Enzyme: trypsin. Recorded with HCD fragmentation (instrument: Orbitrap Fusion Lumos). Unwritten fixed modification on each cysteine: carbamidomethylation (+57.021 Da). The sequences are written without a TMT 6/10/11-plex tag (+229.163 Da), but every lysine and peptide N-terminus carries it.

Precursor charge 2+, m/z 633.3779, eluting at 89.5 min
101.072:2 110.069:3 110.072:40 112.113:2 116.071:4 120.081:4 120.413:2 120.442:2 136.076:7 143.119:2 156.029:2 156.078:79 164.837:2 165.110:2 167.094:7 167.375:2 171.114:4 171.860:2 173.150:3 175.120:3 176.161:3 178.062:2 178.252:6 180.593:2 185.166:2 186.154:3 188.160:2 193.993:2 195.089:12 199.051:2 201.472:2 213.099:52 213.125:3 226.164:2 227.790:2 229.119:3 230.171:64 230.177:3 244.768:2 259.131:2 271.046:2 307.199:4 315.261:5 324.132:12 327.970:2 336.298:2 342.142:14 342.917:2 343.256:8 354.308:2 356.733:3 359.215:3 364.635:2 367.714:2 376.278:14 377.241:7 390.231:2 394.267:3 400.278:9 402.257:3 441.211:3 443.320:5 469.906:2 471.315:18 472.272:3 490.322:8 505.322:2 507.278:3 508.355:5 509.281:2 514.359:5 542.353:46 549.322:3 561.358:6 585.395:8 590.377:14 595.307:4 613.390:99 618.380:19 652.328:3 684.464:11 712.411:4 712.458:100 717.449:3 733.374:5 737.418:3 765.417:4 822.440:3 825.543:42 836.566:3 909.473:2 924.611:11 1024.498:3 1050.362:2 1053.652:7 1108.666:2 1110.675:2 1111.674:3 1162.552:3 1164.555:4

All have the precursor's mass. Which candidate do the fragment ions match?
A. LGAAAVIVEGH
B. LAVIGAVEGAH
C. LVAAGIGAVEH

It is A, LGAAAVIVEGH. The b and y ions that match come to 14 for A, 3 for B and 3 for C.

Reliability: confident, 99%
Peak labels: 110.072: H immonium, 143.119: internal-AV-CO, 156.078: y1, 171.114: internal-AV, 195.089: y2-H2O, 213.099: y2, 229.119: internal-VE, 230.171: intact tag, 315.261: a1, 324.132: y3-H2O, 342.142: y3, 343.256: b1, 400.278: b2, 441.211: y4, 443.320: a3, 471.315: b3, 514.359: a4, 542.353: b4, 585.395: a5, 613.390: b5, 684.464: a6, 712.458: b6, 825.543: b7, 924.611: b8, 1053.652: b9, 1110.675: b10, 1111.674: b10 iso1